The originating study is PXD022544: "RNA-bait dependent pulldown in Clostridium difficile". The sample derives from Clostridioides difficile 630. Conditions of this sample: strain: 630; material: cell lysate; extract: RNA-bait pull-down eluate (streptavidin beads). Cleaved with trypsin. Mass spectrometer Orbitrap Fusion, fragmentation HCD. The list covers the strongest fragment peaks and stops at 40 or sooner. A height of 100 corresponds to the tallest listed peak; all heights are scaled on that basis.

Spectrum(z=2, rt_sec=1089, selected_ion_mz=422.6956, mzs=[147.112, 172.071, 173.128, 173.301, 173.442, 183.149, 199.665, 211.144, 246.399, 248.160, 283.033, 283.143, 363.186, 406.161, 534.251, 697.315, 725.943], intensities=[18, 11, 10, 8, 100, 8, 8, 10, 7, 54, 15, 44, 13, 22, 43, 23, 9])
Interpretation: FYGNDTK (0.99)
Modifications: none | Elemental formula: C38H53N9O13 | Calculated monoisotopic mass: 843.3763 Da | Error: +0.4 ppm | Explained intensity: 51% | Bond coverage: 5 of 6 | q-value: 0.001 | Source protein: Transcriptional regulator, sigma-54-dependent (CD630_20920, Q188F9) | Residues whose order the peaks leave open: G3-N4
Annotation:
* 147.112 = y1+
* 248.160 = y2+
* 363.186 = y3+
* 534.251 = y5+
* 697.315 = y6+
* 283.143 = a2+
* 172.071 = int GN